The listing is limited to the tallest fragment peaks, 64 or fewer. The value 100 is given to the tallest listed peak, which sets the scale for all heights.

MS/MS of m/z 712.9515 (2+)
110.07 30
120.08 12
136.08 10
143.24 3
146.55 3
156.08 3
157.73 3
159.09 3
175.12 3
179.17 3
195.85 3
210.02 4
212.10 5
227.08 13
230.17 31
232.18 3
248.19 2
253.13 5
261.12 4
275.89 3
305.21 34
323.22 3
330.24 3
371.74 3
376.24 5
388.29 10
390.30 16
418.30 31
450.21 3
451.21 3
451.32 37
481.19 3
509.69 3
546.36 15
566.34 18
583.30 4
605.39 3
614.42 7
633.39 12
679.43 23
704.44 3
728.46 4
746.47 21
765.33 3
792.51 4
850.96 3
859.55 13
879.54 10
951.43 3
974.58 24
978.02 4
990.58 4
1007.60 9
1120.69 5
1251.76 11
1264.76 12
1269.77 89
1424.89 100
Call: [TMTpro]-IQSILDK[TMTpro]
Match probability: 50%
Other possibilities: [TMTpro]-LQSLLDK[TMTpro], probability 50%
These differ only by I and L, which have the same mass.
Labelled peaks, taking the likeliest candidate:
305.21,intact tag
390.30,a1
418.30,b1
451.32,y1
546.36,b2
566.34,y2
605.39,a3
633.39,b3
679.43,y3
704.44,precursor-NH3 2+
728.46,b4-H2O
746.47,b4
792.51,y4
859.55,b5
879.54,y5
974.58,b6
990.58,y6-NH3
1007.60,y6
1424.89,precursor

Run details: Digest: trypsin. The spectra were recorded on Orbitrap Exploris 480. Note that fragments of known charge are reported as if singly charged.